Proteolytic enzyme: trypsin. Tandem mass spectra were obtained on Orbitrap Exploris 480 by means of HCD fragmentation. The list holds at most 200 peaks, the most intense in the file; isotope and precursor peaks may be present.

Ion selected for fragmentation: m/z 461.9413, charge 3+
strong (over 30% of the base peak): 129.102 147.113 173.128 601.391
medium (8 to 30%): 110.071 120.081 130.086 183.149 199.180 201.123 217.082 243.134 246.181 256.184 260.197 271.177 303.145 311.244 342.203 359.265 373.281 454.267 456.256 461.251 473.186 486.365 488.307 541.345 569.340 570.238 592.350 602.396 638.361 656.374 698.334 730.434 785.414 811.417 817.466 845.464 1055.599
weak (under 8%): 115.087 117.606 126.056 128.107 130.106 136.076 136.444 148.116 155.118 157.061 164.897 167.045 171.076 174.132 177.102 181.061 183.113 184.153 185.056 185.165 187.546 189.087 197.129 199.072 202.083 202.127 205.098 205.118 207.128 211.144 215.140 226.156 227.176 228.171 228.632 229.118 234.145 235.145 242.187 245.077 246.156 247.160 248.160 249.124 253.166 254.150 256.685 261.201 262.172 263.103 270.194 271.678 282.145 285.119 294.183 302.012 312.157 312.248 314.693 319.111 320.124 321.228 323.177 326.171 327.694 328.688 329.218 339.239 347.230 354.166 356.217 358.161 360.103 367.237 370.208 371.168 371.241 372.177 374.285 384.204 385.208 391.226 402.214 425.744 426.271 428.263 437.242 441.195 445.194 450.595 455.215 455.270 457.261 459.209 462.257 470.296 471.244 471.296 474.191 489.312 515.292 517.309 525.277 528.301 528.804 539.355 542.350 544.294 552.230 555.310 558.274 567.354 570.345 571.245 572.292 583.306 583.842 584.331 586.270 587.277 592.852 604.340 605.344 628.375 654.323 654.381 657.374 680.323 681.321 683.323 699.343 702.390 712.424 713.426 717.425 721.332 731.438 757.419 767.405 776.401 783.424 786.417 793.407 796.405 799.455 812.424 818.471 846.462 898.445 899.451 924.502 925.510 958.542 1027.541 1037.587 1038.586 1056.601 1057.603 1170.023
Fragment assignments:
147.113 → y1 +K
260.197 → y2 +I
373.281 → y3 +I
486.365 → y4 +I
601.391 → y5 +D
730.434 → y6 +E
845.464 → y7 +D
958.542 → y8 +I
1055.599 → y9 +P
528.301 → y9++
592.350 → y10++ +K
201.123 → b2 +SI
329.218 → b3 +K
426.271 → b4 +P
539.355 → b5 +I
654.381 → b6 +D
327.694 → b6++
783.424 → b7 +E
898.445 → b8 +D
129.102 → y1-H2O
130.086 → y1-NH3
242.187 → y2-H2O
712.424 → y6-H2O
1037.587 → y9-H2O
583.842 → y10-NH3++
183.113 → b2-H2O
173.128 → a2
326.171 → internal-PID
339.239 → internal-IKP
342.203 → internal-DII
358.161 → internal-IDE
360.103 → internal-DED
454.267 → internal-KPID
455.215 → internal-PIDE
471.244 → internal-EDII
473.186 → internal-IDED
570.238 → internal-PIDED
683.323 → internal-PIDEDI
130.106 → y1-H2O iso1
148.116 → y1 iso1
174.132 → a2 iso1
202.127 → b2 iso1
261.201 → y2 iso1
374.285 → y3 iso1
455.270 → internal-KPID iso1
474.191 → internal-IDED iso1
528.804 → y9++ iso1
571.245 → internal-PIDED iso1
592.852 → y10++ iso1
602.396 → y5 iso1
713.426 → y6-H2O iso1
731.438 → y6 iso1
846.462 → y7 iso1
899.451 → b8 iso1
1038.586 → y9-H2O iso1
1056.601 → y9 iso1
1057.603 → y9 iso2
Candidate peptides: {"SIKPIDEDIIIK": "99%"}
Modifications: none; Elemental formula: C63H110N14O20; Calculated monoisotopic mass: 1382.8021 Da; Explained intensity: 48%; Bonds covered: 10 of 11; Order not fixed by the main ion series: S1-I2